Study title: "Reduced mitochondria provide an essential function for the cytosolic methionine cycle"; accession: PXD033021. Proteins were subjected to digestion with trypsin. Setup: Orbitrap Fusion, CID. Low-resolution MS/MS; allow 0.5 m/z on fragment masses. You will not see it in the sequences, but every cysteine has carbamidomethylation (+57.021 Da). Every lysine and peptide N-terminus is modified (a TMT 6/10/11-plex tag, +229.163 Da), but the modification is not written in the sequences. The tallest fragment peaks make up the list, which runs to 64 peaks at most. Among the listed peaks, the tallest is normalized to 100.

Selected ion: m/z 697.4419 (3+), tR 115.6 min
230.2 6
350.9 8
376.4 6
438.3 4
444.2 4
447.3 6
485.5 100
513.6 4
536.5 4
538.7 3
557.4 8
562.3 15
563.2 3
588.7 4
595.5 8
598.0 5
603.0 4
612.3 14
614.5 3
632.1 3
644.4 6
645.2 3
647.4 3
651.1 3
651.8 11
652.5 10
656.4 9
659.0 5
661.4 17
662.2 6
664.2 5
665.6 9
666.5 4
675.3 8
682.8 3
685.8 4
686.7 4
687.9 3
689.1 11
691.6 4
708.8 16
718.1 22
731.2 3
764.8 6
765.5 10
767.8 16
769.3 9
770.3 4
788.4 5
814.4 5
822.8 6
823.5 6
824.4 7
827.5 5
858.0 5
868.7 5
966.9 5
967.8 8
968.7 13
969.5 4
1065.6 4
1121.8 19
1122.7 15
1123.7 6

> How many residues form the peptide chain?
The peptide has 16 residues.

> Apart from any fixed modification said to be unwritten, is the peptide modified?
No.

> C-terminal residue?
Arginine (R)

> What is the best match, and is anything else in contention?
LKPGDGPVVLVLAPTR
Chance of being right: 99%

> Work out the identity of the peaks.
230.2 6 unassigned
350.9 8 unassigned
376.4 6 unassigned
438.3 4 unassigned
444.2 4 y4
447.3 6 unassigned
485.5 100 b5++
513.6 4 unassigned
536.5 4 unassigned
538.7 3 unassigned
557.4 8 y5
562.3 15 b7++
563.2 3 unassigned
588.7 4 unassigned
595.5 8 unassigned
598.0 5 unassigned
603.0 4 unassigned
612.3 14 b8++
614.5 3 unassigned
632.1 3 unassigned
644.4 6 unassigned
645.2 3 unassigned
647.4 3 y13++
651.1 3 unassigned
651.8 11 unassigned
652.5 10 b9-H2O++
656.4 9 y6
659.0 5 unassigned
661.4 17 b9++
662.2 6 unassigned
664.2 5 unassigned
665.6 9 unassigned
666.5 4 unassigned
675.3 8 unassigned
682.8 3 unassigned
685.8 4 unassigned
686.7 4 unassigned
687.9 3 unassigned
689.1 11 unassigned
691.6 4 unassigned
708.8 16 unassigned
718.1 22 b10++
731.2 3 unassigned
764.8 6 unassigned
765.5 10 unassigned
767.8 16 b11++
769.3 9 y7
770.3 4 y7 M+1
788.4 5 unassigned
814.4 5 unassigned
822.8 6 unassigned
823.5 6 unassigned
824.4 7 unassigned
827.5 5 unassigned
858.0 5 unassigned
868.7 5 y8
966.9 5 unassigned
967.8 8 y9
968.7 13 unassigned
969.5 4 unassigned
1065.6 4 unassigned
1121.8 19 y11
1122.7 15 y11 M+1
1123.7 6 unassigned

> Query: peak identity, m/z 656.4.
m/z 656.4 is y6: the last 6 residues (VLAPTR), charge 1+.

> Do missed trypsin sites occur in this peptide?
Count: 0.

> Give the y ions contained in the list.
y4, y5, y6, y7, y8, y9, y11 and y13.

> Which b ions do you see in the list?
b5, b7, b8, b9, b10 and b11.